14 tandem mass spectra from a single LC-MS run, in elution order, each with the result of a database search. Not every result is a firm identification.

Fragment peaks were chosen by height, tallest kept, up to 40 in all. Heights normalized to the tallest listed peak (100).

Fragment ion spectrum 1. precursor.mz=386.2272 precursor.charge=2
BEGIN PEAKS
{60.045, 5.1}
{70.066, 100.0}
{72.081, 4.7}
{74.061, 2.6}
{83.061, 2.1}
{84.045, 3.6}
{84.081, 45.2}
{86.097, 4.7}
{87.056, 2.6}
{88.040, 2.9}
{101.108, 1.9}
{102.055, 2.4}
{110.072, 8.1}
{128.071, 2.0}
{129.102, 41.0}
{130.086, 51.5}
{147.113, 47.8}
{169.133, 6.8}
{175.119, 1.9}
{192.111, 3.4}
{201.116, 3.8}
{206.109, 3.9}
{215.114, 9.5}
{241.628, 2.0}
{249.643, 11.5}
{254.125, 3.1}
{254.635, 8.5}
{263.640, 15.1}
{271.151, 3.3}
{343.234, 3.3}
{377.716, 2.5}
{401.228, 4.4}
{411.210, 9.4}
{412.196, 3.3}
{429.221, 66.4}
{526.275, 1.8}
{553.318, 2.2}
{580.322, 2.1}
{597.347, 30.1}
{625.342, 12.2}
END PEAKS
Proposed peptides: {"NRGTPVK": 0.90}
Intensity explained: 88%
What each peak is:
| m/z | ion |
|---|---|
| 147.11 | y1 |
| 343.23 | y3 |
| 271.15 | b2 |
| 429.22 | b4 |
| 215.11 | b4 2+ |
| 526.28 | b5 |
| 263.64 | b5 2+ |
| 625.34 | b6 |
| 129.10 | y1-H2O |
| 130.09 | y1-NH3 |
| 254.13 | b2-NH3 |
| 411.21 | b4-H2O |
| 412.20 | b4-NH3 |
| 206.11 | b4-H2O 2+ |
| 254.64 | b5-H2O 2+ |
| 87.06 | a1 |
| 401.23 | a4 |
| 597.35 | a6 |
| 377.72 | parent-NH3 2+ |
| 70.07 | imm. P |
| 72.08 | imm. V |
| 74.06 | imm. T |
| 84.08 | imm. K-NH3 |
| 101.11 | imm. K |

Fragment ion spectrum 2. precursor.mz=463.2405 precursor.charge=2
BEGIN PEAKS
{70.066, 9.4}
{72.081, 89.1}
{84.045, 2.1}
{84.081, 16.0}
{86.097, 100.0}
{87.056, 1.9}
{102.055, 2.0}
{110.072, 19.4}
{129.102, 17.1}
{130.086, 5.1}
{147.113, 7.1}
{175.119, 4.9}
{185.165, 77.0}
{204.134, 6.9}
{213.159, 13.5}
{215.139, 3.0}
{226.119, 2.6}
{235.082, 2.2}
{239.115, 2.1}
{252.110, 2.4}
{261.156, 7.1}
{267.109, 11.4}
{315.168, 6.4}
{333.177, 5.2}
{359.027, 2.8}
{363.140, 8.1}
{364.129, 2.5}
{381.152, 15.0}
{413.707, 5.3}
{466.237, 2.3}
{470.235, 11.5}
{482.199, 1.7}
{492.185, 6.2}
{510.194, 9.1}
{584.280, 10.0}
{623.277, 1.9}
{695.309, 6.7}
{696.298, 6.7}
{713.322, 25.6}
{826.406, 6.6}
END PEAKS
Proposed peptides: {"VIENHEGK": 0.99}
Intensity explained: 91%
What each peak is:
| m/z | ion |
|---|---|
| 147.11 | y1 |
| 204.13 | y2 |
| 333.18 | y3 |
| 470.24 | y4 |
| 584.28 | y5 |
| 713.32 | y6 |
| 826.41 | y7 |
| 413.71 | y7 2+ |
| 213.16 | b2 |
| 129.10 | y1-H2O |
| 130.09 | y1-NH3 |
| 315.17 | y3-H2O |
| 695.31 | y6-H2O |
| 696.30 | y6-NH3 |
| 185.17 | a2 |
| 239.12 | internal HE-CO |
| 252.11 | internal NH |
| 267.11 | internal HE |
| 363.14 | internal ENH-H2O |
| 381.15 | internal ENH |
| 510.19 | internal ENHE |
| 72.08 | imm. V |
| 84.05 | imm. E-H2O |
| 84.08 | imm. K-NH3 |
| 86.10 | imm. L/I |
| 87.06 | imm. N |
| 102.06 | imm. E |
| 110.07 | imm. H |

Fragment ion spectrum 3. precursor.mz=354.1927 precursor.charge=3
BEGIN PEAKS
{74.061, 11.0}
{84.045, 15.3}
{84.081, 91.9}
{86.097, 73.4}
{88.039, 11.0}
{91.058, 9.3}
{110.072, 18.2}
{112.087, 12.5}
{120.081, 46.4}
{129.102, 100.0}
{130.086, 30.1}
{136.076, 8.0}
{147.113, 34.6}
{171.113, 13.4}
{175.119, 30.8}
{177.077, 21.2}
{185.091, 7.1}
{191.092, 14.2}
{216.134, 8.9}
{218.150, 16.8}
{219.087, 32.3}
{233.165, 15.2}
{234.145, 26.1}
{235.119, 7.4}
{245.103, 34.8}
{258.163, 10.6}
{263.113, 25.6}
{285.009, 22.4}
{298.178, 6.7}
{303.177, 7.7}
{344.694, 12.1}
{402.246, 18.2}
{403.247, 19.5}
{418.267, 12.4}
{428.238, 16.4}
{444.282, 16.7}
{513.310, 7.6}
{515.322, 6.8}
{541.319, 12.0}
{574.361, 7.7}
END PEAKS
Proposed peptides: {"TKGSGDPSIAK": 0.90}
Intensity explained: 45%
What each peak is:
| m/z | ion |
|---|---|
| 147.11 | y1 |
| 74.06 | y1 2+ |
| 218.15 | y2 |
| 418.27 | y4 |
| 515.32 | y5 |
| 258.16 | y5 2+ |
| 129.10 | y1-H2O |
| 130.09 | y1-NH3 |
| 298.18 | internal PSI |
| 84.08 | imm. K-NH3 |
| 86.10 | imm. L/I |
| 88.04 | imm. D |

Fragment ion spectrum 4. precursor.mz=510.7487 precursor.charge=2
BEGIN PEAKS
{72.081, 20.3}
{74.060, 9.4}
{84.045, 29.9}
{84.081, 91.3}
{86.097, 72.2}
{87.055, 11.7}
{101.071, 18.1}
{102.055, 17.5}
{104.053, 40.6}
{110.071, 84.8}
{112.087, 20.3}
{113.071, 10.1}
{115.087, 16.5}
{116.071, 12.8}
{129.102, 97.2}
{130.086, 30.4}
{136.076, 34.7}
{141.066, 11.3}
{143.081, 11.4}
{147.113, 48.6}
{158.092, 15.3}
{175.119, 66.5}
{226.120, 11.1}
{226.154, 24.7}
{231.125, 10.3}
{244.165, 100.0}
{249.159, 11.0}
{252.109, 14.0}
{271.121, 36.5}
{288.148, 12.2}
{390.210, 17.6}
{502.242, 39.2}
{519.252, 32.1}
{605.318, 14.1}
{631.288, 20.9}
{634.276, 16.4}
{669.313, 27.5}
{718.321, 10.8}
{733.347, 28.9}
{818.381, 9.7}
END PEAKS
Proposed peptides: {"MRVDESQR": 0.99}
Intensity explained: 37%
What each peak is:
| m/z | ion |
|---|---|
| 175.12 | y1 |
| 390.21 | y3 |
| 519.25 | y4 |
| 634.28 | y5 |
| 733.35 | y6 |
| 288.15 | b2 |
| 502.24 | b4 |
| 631.29 | b5 |
| 718.32 | b6 |
| 158.09 | y1-NH3 |
| 271.12 | b2-NH3 |
| 72.08 | imm. V |
| 84.05 | imm. E-H2O |
| 101.07 | imm. Q |
| 102.06 | imm. E |
| 104.05 | imm. M |
| 112.09 | imm. R-NH3 |

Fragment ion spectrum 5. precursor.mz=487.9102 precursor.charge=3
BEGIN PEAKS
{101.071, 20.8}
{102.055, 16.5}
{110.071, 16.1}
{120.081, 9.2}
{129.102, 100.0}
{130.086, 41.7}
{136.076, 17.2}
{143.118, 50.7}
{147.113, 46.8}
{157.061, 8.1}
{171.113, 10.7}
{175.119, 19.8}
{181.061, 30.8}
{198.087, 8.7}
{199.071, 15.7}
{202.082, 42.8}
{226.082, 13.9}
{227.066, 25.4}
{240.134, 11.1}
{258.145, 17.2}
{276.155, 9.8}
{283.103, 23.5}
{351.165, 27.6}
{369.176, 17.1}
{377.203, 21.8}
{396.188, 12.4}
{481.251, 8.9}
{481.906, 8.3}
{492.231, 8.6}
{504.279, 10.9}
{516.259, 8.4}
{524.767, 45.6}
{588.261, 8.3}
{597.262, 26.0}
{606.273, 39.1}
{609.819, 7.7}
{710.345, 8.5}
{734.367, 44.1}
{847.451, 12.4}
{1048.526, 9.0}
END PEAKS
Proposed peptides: {"QDGISNIKNDTEK": 0.99}
Intensity explained: 78%
What each peak is:
| m/z | ion |
|---|---|
| 147.11 | y1 |
| 276.16 | y2 |
| 377.20 | y3 |
| 492.23 | y4 |
| 606.27 | y5 |
| 734.37 | y6 |
| 847.45 | y7 |
| 481.25 | y8 2+ |
| 1048.53 | y9 |
| 524.77 | y9 2+ |
| 609.82 | y11 2+ |
| 129.10 | y1-H2O |
| 130.09 | y1-NH3 |
| 258.15 | y2-H2O |
| 588.26 | y5-H2O |
| 516.26 | y9-NH3 2+ |
| 226.08 | b2-H2O |
| 227.07 | b2-NH3 |
| 283.10 | b3-H2O |
| 396.19 | b4-H2O |
| 597.26 | b6-H2O |
| 710.35 | b7-H2O |
| 101.07 | a1 |
| 481.91 | parent-H2O 3+ |
| 143.12 | internal GI-CO |
| 171.11 | internal GI |
| 202.08 | internal SN |
| 102.06 | imm. E |

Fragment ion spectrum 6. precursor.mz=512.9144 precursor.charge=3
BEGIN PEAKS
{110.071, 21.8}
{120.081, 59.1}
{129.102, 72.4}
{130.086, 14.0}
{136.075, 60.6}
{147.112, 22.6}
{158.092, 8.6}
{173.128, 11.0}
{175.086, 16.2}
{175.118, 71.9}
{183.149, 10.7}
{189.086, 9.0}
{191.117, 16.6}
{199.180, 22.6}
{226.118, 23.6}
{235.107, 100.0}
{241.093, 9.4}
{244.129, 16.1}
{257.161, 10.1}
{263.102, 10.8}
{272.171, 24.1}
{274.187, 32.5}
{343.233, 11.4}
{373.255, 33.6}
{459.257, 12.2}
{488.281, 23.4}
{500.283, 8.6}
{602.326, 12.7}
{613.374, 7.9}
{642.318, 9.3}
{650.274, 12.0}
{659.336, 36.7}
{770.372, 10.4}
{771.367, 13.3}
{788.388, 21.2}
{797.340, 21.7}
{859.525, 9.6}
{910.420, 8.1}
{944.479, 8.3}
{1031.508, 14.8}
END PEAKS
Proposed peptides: {"DFDKSGVEGNDVVR": 0.99}
Intensity explained: 51%
What each peak is:
| m/z | ion |
|---|---|
| 175.12 | y1 |
| 274.19 | y2 |
| 373.26 | y3 |
| 488.28 | y4 |
| 602.33 | y5 |
| 788.39 | y7 |
| 944.48 | y9 |
| 1031.51 | y10 |
| 263.10 | b2 |
| 650.27 | b6 |
| 158.09 | y1-NH3 |
| 257.16 | y2-NH3 |
| 642.32 | y6-NH3 |
| 770.37 | y7-H2O |
| 771.37 | y7-NH3 |
| 235.11 | a2 |
| 244.13 | internal DK |
| 120.08 | imm. F |

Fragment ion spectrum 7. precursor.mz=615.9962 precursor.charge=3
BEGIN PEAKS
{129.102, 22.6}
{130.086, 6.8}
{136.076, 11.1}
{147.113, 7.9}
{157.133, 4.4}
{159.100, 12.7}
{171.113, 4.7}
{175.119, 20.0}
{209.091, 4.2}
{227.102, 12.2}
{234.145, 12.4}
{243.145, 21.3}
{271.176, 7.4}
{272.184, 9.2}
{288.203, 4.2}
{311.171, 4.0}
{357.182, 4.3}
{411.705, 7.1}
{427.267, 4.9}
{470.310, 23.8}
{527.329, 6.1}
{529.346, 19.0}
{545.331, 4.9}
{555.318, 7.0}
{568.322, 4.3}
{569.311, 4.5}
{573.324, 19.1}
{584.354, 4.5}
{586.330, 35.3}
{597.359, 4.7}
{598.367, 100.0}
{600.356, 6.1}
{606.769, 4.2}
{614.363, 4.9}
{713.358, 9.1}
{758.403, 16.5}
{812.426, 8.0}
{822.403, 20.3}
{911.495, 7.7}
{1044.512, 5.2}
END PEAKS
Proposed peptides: {"NKNLQDVVIPSSM[+15.9949]KEK": 0.90}
Intensity explained: 26%
What each peak is:
| m/z | ion |
|---|---|
| 147.11 | y1 |
| 822.40 | y7 |
| 411.71 | y7 2+ |
| 243.15 | b2 |
| 713.36 | b6 |
| 812.43 | b7 |
| 911.50 | b8 |
| 129.10 | y1-H2O |
| 130.09 | y1-NH3 |
| 758.40 | y7-CH4SO |

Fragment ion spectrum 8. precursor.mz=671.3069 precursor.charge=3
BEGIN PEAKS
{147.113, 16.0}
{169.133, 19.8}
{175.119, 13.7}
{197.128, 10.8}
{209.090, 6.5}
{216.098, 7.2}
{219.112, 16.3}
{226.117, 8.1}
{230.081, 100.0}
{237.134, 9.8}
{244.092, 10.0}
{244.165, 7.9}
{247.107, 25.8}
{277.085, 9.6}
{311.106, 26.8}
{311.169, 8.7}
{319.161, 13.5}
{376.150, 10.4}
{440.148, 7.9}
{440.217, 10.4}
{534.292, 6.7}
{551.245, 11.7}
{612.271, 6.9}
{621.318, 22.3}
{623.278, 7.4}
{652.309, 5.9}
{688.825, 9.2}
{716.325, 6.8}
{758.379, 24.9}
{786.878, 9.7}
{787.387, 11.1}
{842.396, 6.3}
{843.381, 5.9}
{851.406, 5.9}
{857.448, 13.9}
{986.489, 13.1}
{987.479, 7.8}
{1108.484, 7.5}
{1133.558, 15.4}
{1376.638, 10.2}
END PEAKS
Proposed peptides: {"YM[+15.9949]EPVNEFEVHSSKGDK": 0.99}
Intensity explained: 48%
What each peak is:
| m/z | ion |
|---|---|
| 147.11 | y1 |
| 319.16 | y3 |
| 534.29 | y5 |
| 621.32 | y6 |
| 758.38 | y7 |
| 857.45 | y8 |
| 986.49 | y9 |
| 1133.56 | y10 |
| 1376.64 | y12 |
| 688.83 | y12 2+ |
| 786.88 | y14 2+ |
| 851.41 | y15 2+ |
| 311.11 | b2 |
| 440.15 | b3 |
| 842.40 | y15-H2O 2+ |
| 247.11 | b2-CH4SO |
| 376.15 | b3-CH4SO |
| 311.17 | internal PVN |
| 440.22 | internal EPVN |
| 716.33 | internal PVNEFE |

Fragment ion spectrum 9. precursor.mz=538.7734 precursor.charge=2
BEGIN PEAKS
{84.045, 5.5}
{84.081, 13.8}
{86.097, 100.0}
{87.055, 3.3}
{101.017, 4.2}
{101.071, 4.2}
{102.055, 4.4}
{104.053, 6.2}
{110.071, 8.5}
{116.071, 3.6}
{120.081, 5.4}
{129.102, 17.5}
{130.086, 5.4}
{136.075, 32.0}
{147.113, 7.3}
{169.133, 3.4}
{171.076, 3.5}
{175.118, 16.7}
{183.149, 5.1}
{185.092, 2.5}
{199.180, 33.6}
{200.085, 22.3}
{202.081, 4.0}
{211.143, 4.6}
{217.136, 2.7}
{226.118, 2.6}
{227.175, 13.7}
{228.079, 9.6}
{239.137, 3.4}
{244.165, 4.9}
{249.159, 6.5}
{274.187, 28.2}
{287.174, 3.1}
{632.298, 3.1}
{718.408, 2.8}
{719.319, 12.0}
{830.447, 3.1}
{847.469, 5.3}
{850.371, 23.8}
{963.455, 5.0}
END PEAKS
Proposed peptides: {"ILMSNEDVR": 0.99}
Intensity explained: 55%
What each peak is:
| m/z | ion |
|---|---|
| 175.12 | y1 |
| 274.19 | y2 |
| 632.30 | y5 |
| 850.37 | y7 |
| 963.46 | y8 |
| 227.18 | b2 |
| 199.18 | a2 |
| 202.08 | internal SN |
| 84.05 | imm. E-H2O |
| 86.10 | imm. L/I |
| 87.06 | imm. N |
| 102.06 | imm. E |
| 104.05 | imm. M |

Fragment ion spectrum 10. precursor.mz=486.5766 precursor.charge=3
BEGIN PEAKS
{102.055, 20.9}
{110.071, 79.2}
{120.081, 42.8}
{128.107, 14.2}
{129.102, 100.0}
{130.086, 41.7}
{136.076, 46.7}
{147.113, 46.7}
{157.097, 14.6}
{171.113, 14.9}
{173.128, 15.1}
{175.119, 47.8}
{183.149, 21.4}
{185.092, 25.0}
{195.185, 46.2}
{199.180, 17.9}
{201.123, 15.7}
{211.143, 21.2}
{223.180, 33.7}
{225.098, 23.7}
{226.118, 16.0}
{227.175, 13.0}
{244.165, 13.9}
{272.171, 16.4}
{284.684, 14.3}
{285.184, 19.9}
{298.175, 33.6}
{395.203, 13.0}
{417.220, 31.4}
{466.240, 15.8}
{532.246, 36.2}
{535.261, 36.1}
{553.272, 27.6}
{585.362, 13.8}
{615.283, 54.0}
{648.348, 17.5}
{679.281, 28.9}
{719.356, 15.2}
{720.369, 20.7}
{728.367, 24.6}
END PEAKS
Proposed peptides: {"HSVAASLLM[+15.9949]DNQR": 0.99}
Intensity explained: 38%
What each peak is:
| m/z | ion |
|---|---|
| 175.12 | y1 |
| 417.22 | y3 |
| 532.25 | y4 |
| 679.28 | y5 |
| 225.10 | b2 |
| 395.20 | b4 |
| 466.24 | b5 |
| 553.27 | b6 |
| 615.28 | y5-CH4SO |
| 728.37 | y6-CH4SO |
| 535.26 | b6-H2O |
| 648.35 | b7-H2O |
| 110.07 | imm. H |

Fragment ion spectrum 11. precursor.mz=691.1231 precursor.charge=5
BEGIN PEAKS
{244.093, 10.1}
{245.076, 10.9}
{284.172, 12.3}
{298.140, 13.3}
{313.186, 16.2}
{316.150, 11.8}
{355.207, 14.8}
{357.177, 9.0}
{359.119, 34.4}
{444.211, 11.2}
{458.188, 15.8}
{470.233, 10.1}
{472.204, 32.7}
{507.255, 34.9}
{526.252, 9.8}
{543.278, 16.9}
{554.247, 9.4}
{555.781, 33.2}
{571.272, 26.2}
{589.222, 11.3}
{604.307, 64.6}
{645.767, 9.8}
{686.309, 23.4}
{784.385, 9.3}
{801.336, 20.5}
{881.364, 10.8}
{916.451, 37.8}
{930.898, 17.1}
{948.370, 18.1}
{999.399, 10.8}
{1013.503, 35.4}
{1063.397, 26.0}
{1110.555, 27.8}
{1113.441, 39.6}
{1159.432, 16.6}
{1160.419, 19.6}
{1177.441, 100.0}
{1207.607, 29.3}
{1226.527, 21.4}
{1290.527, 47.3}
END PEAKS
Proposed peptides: {"IDSVQADSGSNSTTEQSDFKFPPPPNAHQGHR": 0.60}
What each peak is:
| m/z | ion |
|---|---|
| 916.45 | y8 |
| 1013.50 | y9 |
| 507.26 | y9 2+ |
| 1110.56 | y10 |
| 555.78 | y10 2+ |
| 1207.61 | y11 |
| 604.31 | y11 2+ |
| 316.15 | b3 |
| 543.28 | b5 |
| 298.14 | b3-H2O |
| 526.25 | b5-NH3 |

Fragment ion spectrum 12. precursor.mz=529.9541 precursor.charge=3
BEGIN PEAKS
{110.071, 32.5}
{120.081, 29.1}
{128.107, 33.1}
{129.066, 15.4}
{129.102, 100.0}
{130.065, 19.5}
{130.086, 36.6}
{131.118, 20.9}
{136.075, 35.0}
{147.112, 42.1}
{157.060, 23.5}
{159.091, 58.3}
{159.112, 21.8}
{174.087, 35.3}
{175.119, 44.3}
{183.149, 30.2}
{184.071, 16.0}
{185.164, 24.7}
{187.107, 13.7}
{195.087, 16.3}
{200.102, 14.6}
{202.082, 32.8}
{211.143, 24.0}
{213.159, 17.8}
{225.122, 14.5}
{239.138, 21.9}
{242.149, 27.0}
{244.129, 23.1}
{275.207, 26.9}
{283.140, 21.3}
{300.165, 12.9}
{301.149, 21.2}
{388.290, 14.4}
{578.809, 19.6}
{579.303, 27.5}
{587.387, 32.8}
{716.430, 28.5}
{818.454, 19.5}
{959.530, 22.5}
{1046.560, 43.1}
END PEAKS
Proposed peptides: {"NSVLQSGWEAQIKK": 0.99}
Intensity explained: 63%
What each peak is:
| m/z | ion |
|---|---|
| 147.11 | y1 |
| 275.21 | y2 |
| 388.29 | y3 |
| 587.39 | y5 |
| 716.43 | y6 |
| 959.53 | y8 |
| 1046.56 | y9 |
| 202.08 | b2 |
| 301.15 | b3 |
| 129.10 | y1-H2O |
| 130.09 | y1-NH3 |
| 578.81 | y10-H2O 2+ |
| 579.30 | y10-NH3 2+ |
| 184.07 | b2-H2O |
| 283.14 | b3-H2O |
| 174.09 | a2 |
| 159.11 | internal SV-CO |
| 185.16 | internal VL-CO |
| 187.11 | internal SV |
| 200.10 | internal AQ |
| 213.16 | internal VL |
| 242.15 | internal LQ |
| 159.09 | imm. W |

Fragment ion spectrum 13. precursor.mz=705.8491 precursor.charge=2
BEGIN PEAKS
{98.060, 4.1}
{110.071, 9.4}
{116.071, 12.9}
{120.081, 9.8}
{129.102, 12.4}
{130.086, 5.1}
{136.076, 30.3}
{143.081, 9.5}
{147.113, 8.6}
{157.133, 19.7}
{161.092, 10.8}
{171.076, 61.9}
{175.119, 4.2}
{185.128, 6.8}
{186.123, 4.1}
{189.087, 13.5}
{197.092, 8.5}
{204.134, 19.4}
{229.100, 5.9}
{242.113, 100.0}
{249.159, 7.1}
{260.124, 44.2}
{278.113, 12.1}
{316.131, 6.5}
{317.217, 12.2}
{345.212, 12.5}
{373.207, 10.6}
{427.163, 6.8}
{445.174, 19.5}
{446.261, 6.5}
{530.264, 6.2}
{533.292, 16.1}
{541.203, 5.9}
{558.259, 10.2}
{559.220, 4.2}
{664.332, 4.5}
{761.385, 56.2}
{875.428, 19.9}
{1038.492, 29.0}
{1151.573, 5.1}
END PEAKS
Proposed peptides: {"STAIYNPMSEIGK": 0.99}
Intensity explained: 86%
What each peak is:
| m/z | ion |
|---|---|
| 147.11 | y1 |
| 204.13 | y2 |
| 317.22 | y3 |
| 446.26 | y4 |
| 533.29 | y5 |
| 664.33 | y6 |
| 761.39 | y7 |
| 875.43 | y8 |
| 1038.49 | y9 |
| 1151.57 | y10 |
| 189.09 | b2 |
| 260.12 | b3 |
| 373.21 | b4 |
| 129.10 | y1-H2O |
| 130.09 | y1-NH3 |
| 186.12 | y2-H2O |
| 171.08 | b2-H2O |
| 242.11 | b3-H2O |
| 161.09 | a2 |
| 345.21 | a4 |
| 157.13 | internal AI-CO |
| 185.13 | internal AI |
| 229.10 | internal PM |
| 278.11 | internal YN |
| 316.13 | internal PMS |
| 445.17 | internal PMSE |
| 558.26 | internal PMSEI |
| 136.08 | imm. Y |

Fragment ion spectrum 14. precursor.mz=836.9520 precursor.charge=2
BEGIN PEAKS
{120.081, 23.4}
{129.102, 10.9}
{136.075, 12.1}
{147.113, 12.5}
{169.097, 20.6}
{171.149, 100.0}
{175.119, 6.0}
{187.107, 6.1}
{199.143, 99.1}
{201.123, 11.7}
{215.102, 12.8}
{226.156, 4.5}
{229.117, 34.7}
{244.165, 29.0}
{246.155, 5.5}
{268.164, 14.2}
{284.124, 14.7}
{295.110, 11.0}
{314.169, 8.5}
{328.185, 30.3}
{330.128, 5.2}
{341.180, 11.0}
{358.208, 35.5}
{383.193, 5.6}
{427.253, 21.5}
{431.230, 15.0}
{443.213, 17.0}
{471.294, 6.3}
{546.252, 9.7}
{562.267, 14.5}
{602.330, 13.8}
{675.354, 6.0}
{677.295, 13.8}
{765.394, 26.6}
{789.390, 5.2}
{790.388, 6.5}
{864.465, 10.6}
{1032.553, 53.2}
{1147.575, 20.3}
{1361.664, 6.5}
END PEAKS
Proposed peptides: {"VVLDVDPAVYMINPK": 0.99}
Intensity explained: 90%
What each peak is:
| m/z | ion |
|---|---|
| 147.11 | y1 |
| 244.17 | y2 |
| 358.21 | y3 |
| 471.29 | y4 |
| 602.33 | y5 |
| 765.39 | y6 |
| 864.47 | y7 |
| 1032.55 | y9 |
| 1147.58 | y10 |
| 1361.66 | y12 |
| 199.14 | b2 |
| 427.25 | b4 |
| 129.10 | y1-H2O |
| 226.16 | y2-H2O |
| 341.18 | y3-NH3 |
| 171.15 | a2 |
| 169.10 | internal PA |
| 187.11 | internal DV-CO |
| 201.12 | internal LD-CO |
| 215.10 | internal DV |
| 229.12 | internal LD |
| 268.16 | internal PAV |
| 284.12 | internal DPA |
| 295.11 | internal YM |
| 328.19 | internal VLD |
| 330.13 | internal DVD |
| 383.19 | internal VDPA |
| 431.23 | internal PAVY |
| 443.21 | internal LDVD |
| 562.27 | internal PAVYM |
| 675.35 | internal PAVYMI |
| 136.08 | imm. Y |

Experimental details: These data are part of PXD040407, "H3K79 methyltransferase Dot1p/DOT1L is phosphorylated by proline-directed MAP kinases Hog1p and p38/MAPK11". Species: Saccharomyces cerevisiae. Sample conditions: material: purified Dot1p protein (gel band). Protein cleavage by trypsin. MS instrument: Q Exactive HF.